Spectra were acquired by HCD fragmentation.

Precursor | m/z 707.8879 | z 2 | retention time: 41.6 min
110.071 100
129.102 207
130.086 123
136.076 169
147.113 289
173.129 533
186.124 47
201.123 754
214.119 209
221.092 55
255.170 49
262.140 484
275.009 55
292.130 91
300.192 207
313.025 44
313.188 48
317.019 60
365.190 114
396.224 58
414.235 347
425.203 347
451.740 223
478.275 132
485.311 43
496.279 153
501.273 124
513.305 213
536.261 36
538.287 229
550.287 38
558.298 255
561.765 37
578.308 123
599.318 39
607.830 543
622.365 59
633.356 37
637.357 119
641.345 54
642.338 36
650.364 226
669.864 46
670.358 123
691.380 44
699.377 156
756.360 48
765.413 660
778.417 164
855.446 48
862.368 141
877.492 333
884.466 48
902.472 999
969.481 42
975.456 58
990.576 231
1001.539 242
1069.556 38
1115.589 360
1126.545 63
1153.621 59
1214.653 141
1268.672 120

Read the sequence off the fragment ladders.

The precursor at m/z 707.8879 with charge 2+ has a neutral mass of 1413.761 Da.

Start at 19.018 (water plus a proton) and follow the y series from the C-terminus:
y1 147.113: +128.095 = K
y2 262.140: +115.027 = D
y3 425.203: +163.063 = Y
y4 538.287: +113.084 = L/I
y5 637.357: +99.070 = V
y 765.413: +128.056 = perhaps Q, or A + G (order unknown)
y 902.472: +137.059 = H
y 1001.539: +99.067 = V
y 1115.589: +114.050 = N
y 1214.653: +99.064 = V
How far from the last y ion to MH+? 200.12 = perhaps L/I + S, or T + V (order unknown)

b fragments, read from the N-terminus, starting with one proton (1.007):
b2 201.123: +200.116 = perhaps L/I + S, or T + V (order unknown)
b3 300.192: +99.069 = V
b4 414.235: +114.043 = N
b5 513.305: +99.070 = V
b6 650.364: +137.059 = H
b 778.417: +128.053 = perhaps Q, or A + G (order unknown)
b 877.492: +99.075 = V
b 990.576: +113.084 = L/I
b 1268.672: +278.096 = perhaps D + Y, or F + M (order unknown)
Between the last b ion and the whole peptide (MH+ - H2O): 128.09 = K

These singly charged ions give only part of the sequence: <gap 200.116>VNVH<gap 128.053>VLYDK. Read L as L or I.

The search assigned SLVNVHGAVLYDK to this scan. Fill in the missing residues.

The gap of 200.116 is SL, calculated 200.116.
The gap of 128.053 is GA, calculated 128.059.
Whole peptide: calculated 1413.762 Da, measured 1413.761.

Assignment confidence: 0.99
Explained peaks: 147.113 is y1 +K, 262.140 is y2 +D, 425.203 is y3 +Y, 538.287 is y4 +L, 637.357 is y5 +V, 765.413 is y7 +GA, 902.472 is y8 +H, 451.740 is y8++, 1001.539 is y9 +V, 501.273 is y9++, 1115.589 is y10 +N, 558.298 is y10++, 1214.653 is y11 +V, 607.830 is y11++, 201.123 is b2 +SL, 300.192 is b3 +V, 414.235 is b4 +N, 513.305 is b5 +V, 650.364 is b6 +H, 778.417 is b8 +GA, 877.492 is b9 +V, 990.576 is b10 +L, 1268.672 is b12 +YD, 129.102 is y1-H2O, 130.086 is y1-NH3, 884.466 is y8-H2O, 599.318 is y11-NH3++, 396.224 is b4-H2O, 496.279 is b5-NH3, 173.129 is a2, 485.311 is a5, 622.365 is a6, 699.377 is prec-NH3++, 186.124 is internal VN-CO, 214.119 is internal VN, 313.188 is internal VNV, 110.071 is Imm-H, 136.076 is Imm-Y